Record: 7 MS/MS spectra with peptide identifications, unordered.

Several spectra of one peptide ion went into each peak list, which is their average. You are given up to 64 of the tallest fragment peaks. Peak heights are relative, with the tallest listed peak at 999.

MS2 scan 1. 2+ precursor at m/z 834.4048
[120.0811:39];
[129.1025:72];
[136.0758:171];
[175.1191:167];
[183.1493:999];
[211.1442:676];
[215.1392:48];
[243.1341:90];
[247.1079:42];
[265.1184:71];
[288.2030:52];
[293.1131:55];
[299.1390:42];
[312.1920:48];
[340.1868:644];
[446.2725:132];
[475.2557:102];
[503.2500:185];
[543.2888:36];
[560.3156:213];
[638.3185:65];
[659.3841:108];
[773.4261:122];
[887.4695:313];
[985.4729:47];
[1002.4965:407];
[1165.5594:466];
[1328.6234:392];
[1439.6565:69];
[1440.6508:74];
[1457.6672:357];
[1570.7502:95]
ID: PLEYYDNNVNGTLR
Confidence in the match: high
Runners-up: none found
Mods: none | Backbone bonds with an ion: 12 of 13 | Residues whose order the peaks leave open: G11-T12
Annotated peaks:
[120.0811:39] unknown;
[129.1025:72] unknown;
[136.0758:171] imm Y;
[175.1191:167] y1;
[183.1493:999] a2;
[211.1442:676] b2;
[215.1392:48] internal TL;
[243.1341:90] internal LE;
[247.1079:42] unknown;
[265.1184:71] internal EY-28;
[288.2030:52] y2;
[293.1131:55] internal EY;
[299.1390:42] unknown;
[312.1920:48] a3;
[340.1868:644] b3;
[446.2725:132] y4;
[475.2557:102] a4;
[503.2500:185] b4;
[543.2888:36] y5-17;
[560.3156:213] y5;
[638.3185:65] unknown;
[659.3841:108] y6;
[773.4261:122] y7;
[887.4695:313] y8;
[985.4729:47] y9-17;
[1002.4965:407] y9;
[1165.5594:466] y10;
[1328.6234:392] y11;
[1439.6565:69] y12-18;
[1440.6508:74] y12-17;
[1457.6672:357] y12;
[1570.7502:95] y13

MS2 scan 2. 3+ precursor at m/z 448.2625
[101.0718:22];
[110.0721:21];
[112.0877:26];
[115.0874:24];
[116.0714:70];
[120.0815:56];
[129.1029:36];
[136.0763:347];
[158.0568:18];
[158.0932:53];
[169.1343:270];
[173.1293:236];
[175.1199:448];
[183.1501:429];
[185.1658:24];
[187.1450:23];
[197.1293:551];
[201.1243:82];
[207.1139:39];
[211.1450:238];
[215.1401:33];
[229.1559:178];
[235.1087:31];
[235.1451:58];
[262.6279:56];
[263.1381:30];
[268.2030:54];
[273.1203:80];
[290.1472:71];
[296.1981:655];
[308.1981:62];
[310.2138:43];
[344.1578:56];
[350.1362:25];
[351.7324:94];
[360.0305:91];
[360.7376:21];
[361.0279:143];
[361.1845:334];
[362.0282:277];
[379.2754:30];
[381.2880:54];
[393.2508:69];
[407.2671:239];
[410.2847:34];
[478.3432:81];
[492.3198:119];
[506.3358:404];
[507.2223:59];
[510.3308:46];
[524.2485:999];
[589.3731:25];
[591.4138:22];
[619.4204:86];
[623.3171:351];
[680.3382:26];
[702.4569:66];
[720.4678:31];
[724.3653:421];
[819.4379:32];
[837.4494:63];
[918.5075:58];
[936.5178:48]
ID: PIPVVITVYADR
Confidence in the match: high
Runners-up: none found
Mods: none | Backbone bonds with an ion: 10 of 11 | Residues whose order the peaks leave open: P1-I2
Annotated peaks:
[101.0718:22] unknown;
[110.0721:21] unknown;
[112.0877:26] imm R-17;
[115.0874:24] unknown;
[116.0714:70] unknown;
[120.0815:56] unknown;
[129.1029:36] unknown;
[136.0763:347] imm Y;
[158.0568:18] unknown;
[158.0932:53] y1-17;
[169.1343:270] internal PV-28;
[173.1293:236] internal TV-28;
[175.1199:448] y1;
[183.1501:429] a2;
[185.1658:24] unknown;
[187.1450:23] internal IT-28;
[197.1293:551] internal PV;
[201.1243:82] internal TV;
[207.1139:39] internal YA-28;
[211.1450:238] b2;
[215.1401:33] internal IT;
[229.1559:178] unknown;
[235.1087:31] internal YA;
[235.1451:58] internal VY-28;
[262.6279:56] y4^2+;
[263.1381:30] internal VY;
[268.2030:54] unknown;
[273.1203:80] y2-17;
[290.1472:71] y2;
[296.1981:655] internal PVV;
[308.1981:62] b3;
[310.2138:43] internal IPV;
[344.1578:56] y3-17;
[350.1362:25] internal YAD;
[351.7324:94] unknown;
[360.0305:91] unknown;
[360.7376:21] unknown;
[361.0279:143] unknown;
[361.1845:334] y3;
[362.0282:277] unknown;
[379.2754:30] a4;
[381.2880:54] unknown;
[393.2508:69] unknown;
[407.2671:239] b4;
[410.2847:34] unknown;
[478.3432:81] a5;
[492.3198:119] unknown;
[506.3358:404] b5;
[507.2223:59] y4-17;
[510.3308:46] internal PVVIT;
[524.2485:999] y4;
[589.3731:25] unknown;
[591.4138:22] unknown;
[619.4204:86] b6;
[623.3171:351] y5;
[680.3382:26] unknown;
[702.4569:66] b7-18;
[720.4678:31] b7;
[724.3653:421] y6;
[819.4379:32] y7-18;
[837.4494:63] y7;
[918.5075:58] y8-18;
[936.5178:48] y8

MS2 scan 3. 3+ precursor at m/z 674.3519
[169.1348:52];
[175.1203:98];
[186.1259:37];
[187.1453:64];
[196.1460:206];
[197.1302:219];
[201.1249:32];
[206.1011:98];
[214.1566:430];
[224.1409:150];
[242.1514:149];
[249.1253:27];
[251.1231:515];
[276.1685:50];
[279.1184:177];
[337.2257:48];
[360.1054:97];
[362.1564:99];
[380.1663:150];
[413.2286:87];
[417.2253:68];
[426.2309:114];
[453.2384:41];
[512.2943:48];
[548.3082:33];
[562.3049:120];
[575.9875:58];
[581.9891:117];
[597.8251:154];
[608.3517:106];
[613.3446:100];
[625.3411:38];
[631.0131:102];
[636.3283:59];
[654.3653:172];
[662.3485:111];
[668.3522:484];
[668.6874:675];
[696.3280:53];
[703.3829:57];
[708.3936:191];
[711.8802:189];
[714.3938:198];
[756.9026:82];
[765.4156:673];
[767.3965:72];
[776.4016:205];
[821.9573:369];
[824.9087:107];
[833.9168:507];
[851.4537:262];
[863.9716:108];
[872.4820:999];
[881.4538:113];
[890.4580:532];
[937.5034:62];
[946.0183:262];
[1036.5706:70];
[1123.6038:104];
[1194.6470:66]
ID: QIIDEDLASGKHTTVHTR
Confidence in the match: high
Runners-up: none found
Mods: none | Backbone bonds with an ion: 15 of 17 | Residues whose order the peaks leave open: Q1-I2, G10-K11
Annotated peaks:
[169.1348:52] unknown;
[175.1203:98] y1;
[186.1259:37] internal GK;
[187.1453:64] unknown;
[196.1460:206] unknown;
[197.1302:219] unknown;
[201.1249:32] internal TV;
[206.1011:98] unknown;
[214.1566:430] a2;
[224.1409:150] b2-18;
[242.1514:149] b2;
[249.1253:27] unknown;
[251.1231:515] unknown;
[276.1685:50] y2;
[279.1184:177] unknown;
[337.2257:48] b3-18;
[360.1054:97] internal DED;
[362.1564:99] unknown;
[380.1663:150] unknown;
[413.2286:87] y3;
[417.2253:68] y7-18^2+;
[426.2309:114] y7^2+;
[453.2384:41] b4-17;
[512.2943:48] y4;
[548.3082:33] unknown;
[562.3049:120] y10^2+;
[575.9875:58] unknown;
[581.9891:117] unknown;
[597.8251:154] y11^2+;
[608.3517:106] unknown;
[613.3446:100] y5;
[625.3411:38] unknown;
[631.0131:102] unknown;
[636.3283:59] unknown;
[654.3653:172] y12^2+;
[662.3485:111] unknown;
[668.3522:484] precursor-18^3+;
[668.6874:675] precursor-17^3+;
[696.3280:53] b6-18;
[703.3829:57] unknown;
[708.3936:191] unknown;
[711.8802:189] y13^2+;
[714.3938:198] y6;
[756.9026:82] unknown;
[765.4156:673] unknown;
[767.3965:72] y14-18^2+;
[776.4016:205] y14^2+;
[821.9573:369] unknown;
[824.9087:107] y15-18^2+;
[833.9168:507] y15^2+;
[851.4537:262] y7;
[863.9716:108] unknown;
[872.4820:999] unknown;
[881.4538:113] unknown;
[890.4580:532] y16^2+;
[937.5034:62] unknown;
[946.0183:262] unknown;
[1036.5706:70] y9;
[1123.6038:104] y10;
[1194.6470:66] y11

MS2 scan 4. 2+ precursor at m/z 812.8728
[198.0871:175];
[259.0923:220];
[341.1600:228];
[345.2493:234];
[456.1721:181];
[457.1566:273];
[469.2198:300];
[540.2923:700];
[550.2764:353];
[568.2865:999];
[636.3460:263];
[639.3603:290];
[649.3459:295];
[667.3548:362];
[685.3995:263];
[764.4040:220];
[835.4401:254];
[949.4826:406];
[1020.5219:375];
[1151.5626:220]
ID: QSEEMANAQSFLNR
Confidence in the match: fairly high
Runners-up: none found
Mods: none | Backbone bonds with an ion: 6 of 13 | Residues whose order the peaks leave open: Q1-E4, S10-R14
Annotated peaks:
[198.0871:175] b2-18;
[259.0923:220] unknown;
[341.1600:228] unknown;
[345.2493:234] unknown;
[456.1721:181] b4-18;
[457.1566:273] b4-17;
[469.2198:300] unknown;
[540.2923:700] unknown;
[550.2764:353] unknown;
[568.2865:999] unknown;
[636.3460:263] y5;
[639.3603:290] unknown;
[649.3459:295] unknown;
[667.3548:362] unknown;
[685.3995:263] unknown;
[764.4040:220] y6;
[835.4401:254] y7;
[949.4826:406] y8;
[1020.5219:375] y9;
[1151.5626:220] y10

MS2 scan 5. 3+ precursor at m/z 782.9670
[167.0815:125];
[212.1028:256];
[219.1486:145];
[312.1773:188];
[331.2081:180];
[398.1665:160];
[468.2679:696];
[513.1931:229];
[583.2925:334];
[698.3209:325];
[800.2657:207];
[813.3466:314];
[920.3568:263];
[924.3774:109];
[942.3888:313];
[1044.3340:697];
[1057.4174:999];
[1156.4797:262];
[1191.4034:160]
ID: PNGEDGDDEDFVDEDDDGVRH
Confidence in the match: high
Runners-up: none found
Mods: none | Backbone bonds with an ion: 13 of 20 | Residues whose order the peaks leave open: P1-N2, G3-E4, G6-D8, E9-D10, G18-V19, R20-H21
Annotated peaks:
[167.0815:125] unknown;
[212.1028:256] b2;
[219.1486:145] unknown;
[312.1773:188] y2;
[331.2081:180] unknown;
[398.1665:160] b4;
[468.2679:696] y4;
[513.1931:229] b5;
[583.2925:334] y5;
[698.3209:325] y6;
[800.2657:207] b8;
[813.3466:314] y7;
[920.3568:263] unknown;
[924.3774:109] y8-18;
[942.3888:313] y8;
[1044.3340:697] b10;
[1057.4174:999] y9;
[1156.4797:262] y10;
[1191.4034:160] b11

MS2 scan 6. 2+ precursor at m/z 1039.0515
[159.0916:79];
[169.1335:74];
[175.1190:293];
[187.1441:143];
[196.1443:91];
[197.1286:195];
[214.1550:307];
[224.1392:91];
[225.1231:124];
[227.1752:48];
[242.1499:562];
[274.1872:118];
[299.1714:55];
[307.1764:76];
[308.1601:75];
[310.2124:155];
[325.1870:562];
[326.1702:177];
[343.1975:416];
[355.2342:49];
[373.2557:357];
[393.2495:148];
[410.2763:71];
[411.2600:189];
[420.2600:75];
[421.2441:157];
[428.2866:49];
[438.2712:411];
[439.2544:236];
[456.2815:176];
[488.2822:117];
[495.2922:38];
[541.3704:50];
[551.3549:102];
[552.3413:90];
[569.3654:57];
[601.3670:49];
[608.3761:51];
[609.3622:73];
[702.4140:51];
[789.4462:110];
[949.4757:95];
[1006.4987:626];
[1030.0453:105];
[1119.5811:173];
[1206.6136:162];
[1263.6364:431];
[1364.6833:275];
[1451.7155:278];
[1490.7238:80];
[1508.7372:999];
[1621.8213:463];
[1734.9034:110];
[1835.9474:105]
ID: QLTILGSTGSIGC(+57.02)STLDVVR
Confidence in the match: high
Runners-up: none found
Mods: carbamidomethylation on C13 | Backbone bonds with an ion: 18 of 19 | Residues whose order the peaks leave open: Q1-L2
Annotated peaks:
[159.0916:79] unknown;
[169.1335:74] unknown;
[175.1190:293] y1;
[187.1441:143] unknown;
[196.1443:91] unknown;
[197.1286:195] unknown;
[214.1550:307] a2;
[224.1392:91] b2-18;
[225.1231:124] b2-17;
[227.1752:48] internal IL;
[242.1499:562] b2;
[274.1872:118] y2;
[299.1714:55] unknown;
[307.1764:76] unknown;
[308.1601:75] unknown;
[310.2124:155] unknown;
[325.1870:562] b3-18;
[326.1702:177] b3-17;
[343.1975:416] b3;
[355.2342:49] unknown;
[373.2557:357] y3;
[393.2495:148] unknown;
[410.2763:71] unknown;
[411.2600:189] unknown;
[420.2600:75] unknown;
[421.2441:157] unknown;
[428.2866:49] a4;
[438.2712:411] b4-18;
[439.2544:236] b4-17;
[456.2815:176] b4;
[488.2822:117] y4;
[495.2922:38] unknown;
[541.3704:50] a5;
[551.3549:102] b5-18;
[552.3413:90] b5-17;
[569.3654:57] b5;
[601.3670:49] y5;
[608.3761:51] b6-18;
[609.3622:73] b6-17;
[702.4140:51] y6;
[789.4462:110] y7;
[949.4757:95] y8;
[1006.4987:626] y9;
[1030.0453:105] precursor-18^2+;
[1119.5811:173] y10;
[1206.6136:162] y11;
[1263.6364:431] y12;
[1364.6833:275] y13;
[1451.7155:278] y14;
[1490.7238:80] y15-18;
[1508.7372:999] y15;
[1621.8213:463] y16;
[1734.9034:110] y17;
[1835.9474:105] y18

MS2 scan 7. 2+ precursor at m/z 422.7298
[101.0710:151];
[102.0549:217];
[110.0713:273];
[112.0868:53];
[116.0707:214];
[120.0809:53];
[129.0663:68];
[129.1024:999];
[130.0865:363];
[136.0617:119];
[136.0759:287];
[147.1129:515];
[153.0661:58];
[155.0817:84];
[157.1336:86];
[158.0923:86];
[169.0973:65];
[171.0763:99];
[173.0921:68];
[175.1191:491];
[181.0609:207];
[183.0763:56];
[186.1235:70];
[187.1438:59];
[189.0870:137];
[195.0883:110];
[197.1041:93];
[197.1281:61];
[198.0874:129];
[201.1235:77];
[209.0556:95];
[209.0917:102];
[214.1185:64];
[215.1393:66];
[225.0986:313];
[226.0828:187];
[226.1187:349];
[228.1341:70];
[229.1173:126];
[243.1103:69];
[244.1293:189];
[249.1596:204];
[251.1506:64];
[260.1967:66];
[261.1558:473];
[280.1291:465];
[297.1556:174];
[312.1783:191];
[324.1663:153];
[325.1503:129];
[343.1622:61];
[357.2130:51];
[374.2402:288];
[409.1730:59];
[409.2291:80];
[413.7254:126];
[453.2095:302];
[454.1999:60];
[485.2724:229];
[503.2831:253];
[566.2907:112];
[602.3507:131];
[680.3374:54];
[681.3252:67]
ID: QNVELNK
Confidence in the match: high
Runners-up: none found
Mods: none | Backbone bonds with an ion: 5 of 6 | Residues whose order the peaks leave open: Q1-N2
Annotated peaks:
[101.0710:151] a1;
[102.0549:217] imm E;
[110.0713:273] unknown;
[112.0868:53] unknown;
[116.0707:214] unknown;
[120.0809:53] unknown;
[129.0663:68] unknown;
[129.1024:999] y1-18;
[130.0865:363] y1-17;
[136.0617:119] unknown;
[136.0759:287] unknown;
[147.1129:515] y1;
[153.0661:58] unknown;
[155.0817:84] unknown;
[157.1336:86] unknown;
[158.0923:86] unknown;
[169.0973:65] unknown;
[171.0763:99] unknown;
[173.0921:68] unknown;
[175.1191:491] unknown;
[181.0609:207] unknown;
[183.0763:56] unknown;
[186.1235:70] unknown;
[187.1438:59] unknown;
[189.0870:137] unknown;
[195.0883:110] unknown;
[197.1041:93] unknown;
[197.1281:61] unknown;
[198.0874:129] unknown;
[201.1235:77] unknown;
[209.0556:95] unknown;
[209.0917:102] unknown;
[214.1185:64] unknown;
[215.1393:66] unknown;
[225.0986:313] b2-18;
[226.0828:187] b2-17;
[226.1187:349] unknown;
[228.1341:70] unknown;
[229.1173:126] unknown;
[243.1103:69] b2;
[244.1293:189] y2-17;
[249.1596:204] unknown;
[251.1506:64] unknown;
[260.1967:66] unknown;
[261.1558:473] y2;
[280.1291:465] unknown;
[297.1556:174] unknown;
[312.1783:191] unknown;
[324.1663:153] b3-18;
[325.1503:129] b3-17;
[343.1622:61] internal NVE;
[357.2130:51] y3-17;
[374.2402:288] y3;
[409.1730:59] unknown;
[409.2291:80] unknown;
[413.7254:126] precursor-18^2+;
[453.2095:302] b4-18;
[454.1999:60] unknown;
[485.2724:229] y4-18;
[503.2831:253] y4;
[566.2907:112] b5-18;
[602.3507:131] y5;
[680.3374:54] b6-18;
[681.3252:67] b6-17

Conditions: The sample was taken from Escherichia coli. Fragmented by HCD.